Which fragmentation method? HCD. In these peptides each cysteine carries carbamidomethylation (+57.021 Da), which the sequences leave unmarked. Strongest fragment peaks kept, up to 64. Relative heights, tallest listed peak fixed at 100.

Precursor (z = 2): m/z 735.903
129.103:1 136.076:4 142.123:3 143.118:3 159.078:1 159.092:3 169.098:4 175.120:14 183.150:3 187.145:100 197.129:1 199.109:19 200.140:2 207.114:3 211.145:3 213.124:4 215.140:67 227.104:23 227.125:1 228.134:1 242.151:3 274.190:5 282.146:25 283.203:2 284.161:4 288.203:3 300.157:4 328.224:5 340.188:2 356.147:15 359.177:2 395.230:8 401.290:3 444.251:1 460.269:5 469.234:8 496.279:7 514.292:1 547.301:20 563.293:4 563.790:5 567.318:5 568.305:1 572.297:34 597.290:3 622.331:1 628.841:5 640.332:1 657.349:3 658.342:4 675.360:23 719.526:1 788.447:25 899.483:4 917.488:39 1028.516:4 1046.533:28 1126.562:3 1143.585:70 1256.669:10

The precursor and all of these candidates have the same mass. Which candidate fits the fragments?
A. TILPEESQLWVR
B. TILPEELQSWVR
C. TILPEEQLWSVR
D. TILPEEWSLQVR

Which one? B, TILPEELQSWVR. Count the b and y ions that match: 12 for A, 14 for B, 12 for C and 11 for D.

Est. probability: 99%
Fragment matches: 187.145 (a2+) | 1143.585 (y9+) | 215.140 (b2+) | 917.488 (y7+) | 572.297 (y9++) | 1046.533 (y8+) | 788.447 (y6+) | 675.360 (y5+) | 227.104 (int(PE)) | 547.301 (y4+) | 199.109 (int(PE-CO)) | 356.147 (int(PEE)) | 175.120 (y1+) | 1256.669 (y10+) | 469.234 (int(LPEE)) | 274.190 (y2+) | 628.841 (y10++) | 328.224 (b3+) | 460.269 (y3+) | 563.790 (y9-H2O++ 13C) | 1028.516 (y8-H2O+) | 899.483 (y7-H2O+) | 563.293 (y9-H2O++) | 657.349 (y5-H2O+) | 597.290 (int(PEELQ)) | 183.150 (int(LP-CO)) | 159.092 (imm(W)) | 242.151 (int(LQ)) | 211.145 (int(LP)) | 1126.562 (y9-NH3+) | 340.188 (int(LPE)) | 197.129 (b2-H2O+)